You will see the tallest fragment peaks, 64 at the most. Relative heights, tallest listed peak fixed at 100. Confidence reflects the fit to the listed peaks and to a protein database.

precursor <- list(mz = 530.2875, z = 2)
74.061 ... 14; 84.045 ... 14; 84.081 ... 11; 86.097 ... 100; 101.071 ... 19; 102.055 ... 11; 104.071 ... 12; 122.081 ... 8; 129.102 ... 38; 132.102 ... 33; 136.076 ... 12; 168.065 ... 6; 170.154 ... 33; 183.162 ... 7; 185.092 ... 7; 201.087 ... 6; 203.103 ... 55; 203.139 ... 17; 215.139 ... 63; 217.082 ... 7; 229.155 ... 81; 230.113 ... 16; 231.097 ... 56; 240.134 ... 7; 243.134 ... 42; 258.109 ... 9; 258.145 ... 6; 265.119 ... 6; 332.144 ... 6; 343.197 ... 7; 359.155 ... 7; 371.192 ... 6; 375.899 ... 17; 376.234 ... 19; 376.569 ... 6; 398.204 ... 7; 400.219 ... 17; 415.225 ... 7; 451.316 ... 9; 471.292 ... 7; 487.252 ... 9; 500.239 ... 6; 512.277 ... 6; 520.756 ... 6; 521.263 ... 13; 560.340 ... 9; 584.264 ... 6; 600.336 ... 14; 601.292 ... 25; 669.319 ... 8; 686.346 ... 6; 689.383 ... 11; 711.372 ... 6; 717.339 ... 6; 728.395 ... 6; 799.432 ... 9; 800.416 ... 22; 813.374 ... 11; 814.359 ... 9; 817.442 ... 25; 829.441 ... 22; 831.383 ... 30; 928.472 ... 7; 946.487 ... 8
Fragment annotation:
132.102: y1 +L
203.139: y2 +A
560.340: y5 +KTQ
689.383: y6 +E
817.442: y7 +Q
946.487: y8 +E
243.134: b2 +LE
371.192: b3 +Q
500.239: b4 +E
928.472: b8
799.432: y7-H2O
800.416: y7-NH3
400.219: y7-H2O++
711.372: b6-H2O
215.139: a2
343.197: a3
487.252: QEKT internal
74.061: immonium T
84.045: immonium E-H2O
84.081: immonium K-NH3
86.097: immonium L/I
101.071: immonium Q
102.055: immonium E
Sequence: LEQEKTQAL
Confidence: 99%
Modified residues: none
Chemical formula: C45H78N12O17
Mass error: -0.3 ppm
Bonds covered: 6 of 8
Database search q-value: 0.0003
Protein: ATR-interacting protein (ATRIP, Q8WXE1)
Position in protein: 166-174
Precursor neutral mass: 1058.560 Da
Order not fixed by the main ion series: K5-Q7

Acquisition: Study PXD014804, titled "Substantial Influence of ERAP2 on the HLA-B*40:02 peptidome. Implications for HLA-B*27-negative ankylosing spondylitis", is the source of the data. Derived from Homo sapiens. The sample: strain: HMy2.C1R transfected with HLA-B*40:02; material: B lymphoblastoid cells; extract: HLA class I-bound peptides (W6/32 immunoaffinity, acid elution). Digestion: none; peptides measured without protease treatment. The spectra come from Q Exactive, and fragmentation was by HCD.